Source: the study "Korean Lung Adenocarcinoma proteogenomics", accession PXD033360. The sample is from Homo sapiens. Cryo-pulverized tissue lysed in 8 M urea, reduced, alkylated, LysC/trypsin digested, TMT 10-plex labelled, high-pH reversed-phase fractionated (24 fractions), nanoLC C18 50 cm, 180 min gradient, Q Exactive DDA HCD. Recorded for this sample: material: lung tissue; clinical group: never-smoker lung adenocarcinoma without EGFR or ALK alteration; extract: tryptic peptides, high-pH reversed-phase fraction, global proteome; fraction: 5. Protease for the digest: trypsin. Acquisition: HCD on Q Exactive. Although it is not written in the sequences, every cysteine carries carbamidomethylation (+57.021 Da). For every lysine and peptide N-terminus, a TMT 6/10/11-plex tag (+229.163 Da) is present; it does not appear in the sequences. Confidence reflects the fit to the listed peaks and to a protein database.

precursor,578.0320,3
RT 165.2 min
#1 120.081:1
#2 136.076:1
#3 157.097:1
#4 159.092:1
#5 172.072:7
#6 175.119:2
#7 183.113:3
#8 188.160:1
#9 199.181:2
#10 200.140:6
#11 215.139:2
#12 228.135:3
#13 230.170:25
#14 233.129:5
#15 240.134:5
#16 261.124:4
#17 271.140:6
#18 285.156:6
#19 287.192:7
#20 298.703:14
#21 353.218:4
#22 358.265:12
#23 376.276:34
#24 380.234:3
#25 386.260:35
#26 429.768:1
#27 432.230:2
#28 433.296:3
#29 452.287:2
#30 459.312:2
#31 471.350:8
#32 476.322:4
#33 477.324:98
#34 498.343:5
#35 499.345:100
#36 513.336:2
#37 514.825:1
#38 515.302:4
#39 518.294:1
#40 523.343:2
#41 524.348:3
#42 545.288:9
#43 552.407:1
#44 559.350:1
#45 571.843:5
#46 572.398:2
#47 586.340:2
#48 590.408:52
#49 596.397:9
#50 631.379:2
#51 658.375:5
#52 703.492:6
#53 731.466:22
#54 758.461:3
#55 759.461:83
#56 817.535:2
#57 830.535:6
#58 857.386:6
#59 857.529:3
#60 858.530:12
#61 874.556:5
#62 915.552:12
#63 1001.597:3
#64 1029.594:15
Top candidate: GVLPYVGNLITK - 99%
Backbone bonds with an ion: 11 of 11 | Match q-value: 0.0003 | Protein match: E3 ubiquitin-protein ligase UBR4 (UBR4, Q5T4S7) | Location: 4204-4215 | Precursor neutral mass: 1731.074 Da | Residues the ladder does not order: none
What each peak is: 136.08 = Y immonium, 157.10 = int VG, 172.07 = int GN, 200.14 = int NL-CO, 215.14 = int IT, 228.14 = int NL, 230.17 = tag ion, 233.13 = int PY-CO, 261.12 = int PY, 271.14 = int VGN, 285.16 = int GNL, 287.19 = b1, 358.27 = a2, 376.28 = y1, 386.26 = b2, 459.31 = y2-H2O, 471.35 = a3, 477.32 = y2, 499.35 = b3, 572.40 = y3-H2O, 590.41 = y3, 596.40 = b4, 703.49 = y4, 731.47 = a5, 759.46 = b5, 817.54 = y5, 830.54 = a6, 857.53 = y6-NH3, 858.53 = b6, 874.56 = y6, 915.55 = b7, 1001.60 = a8, 1029.59 = b8